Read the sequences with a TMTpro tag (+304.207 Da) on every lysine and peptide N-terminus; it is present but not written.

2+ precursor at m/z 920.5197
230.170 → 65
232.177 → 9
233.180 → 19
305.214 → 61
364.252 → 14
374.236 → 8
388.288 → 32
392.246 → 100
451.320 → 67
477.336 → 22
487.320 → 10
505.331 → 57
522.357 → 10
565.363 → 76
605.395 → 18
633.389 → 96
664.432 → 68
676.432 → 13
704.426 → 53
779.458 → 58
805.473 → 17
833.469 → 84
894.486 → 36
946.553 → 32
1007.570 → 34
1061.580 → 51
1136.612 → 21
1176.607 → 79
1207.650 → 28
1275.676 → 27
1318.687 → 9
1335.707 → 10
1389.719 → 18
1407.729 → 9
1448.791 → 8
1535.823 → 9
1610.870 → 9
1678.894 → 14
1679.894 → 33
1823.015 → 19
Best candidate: SLQAELDDVNK (prob. 99%)
PTMs: only the fixed ones
Formula: C67[13C]14H136N16[15N]4O27
Precursor mass error: +0.7 ppm
Share of listed intensity explained: 83%
Bonds covered: 10 of 10
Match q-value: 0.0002
From protein: Occludin (Ocln, Q61146)
Location: 444-454
Taxon: Mus musculus
What each peak is: 305.214 = intact tag; 364.252 = a1; 392.246 = b1; 451.320 = y1; 477.336 = a2; 487.320 = b2-H2O; 505.331 = b2; 565.363 = y2; 605.395 = a3; 633.389 = b3; 664.432 = y3; 676.432 = a4; 704.426 = b4; 779.458 = y4; 805.473 = a5; 833.469 = b5; 894.486 = y5; 946.553 = b6; 1007.570 = y6; 1061.580 = b7; 1136.612 = y7; 1176.607 = b8; 1207.650 = y8; 1275.676 = b9; 1318.687 = y9-NH3; 1335.707 = y9; 1389.719 = b10; 1448.791 = y10

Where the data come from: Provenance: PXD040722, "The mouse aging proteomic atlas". Taxonomy: Mus musculus. The sample: strain: C57BL/6J; genotype: wild type; mixed in run: ages 6, 15, 24 and 30 months. Proteolysis: trypsin. The measurements were made on Orbitrap Fusion Lumos.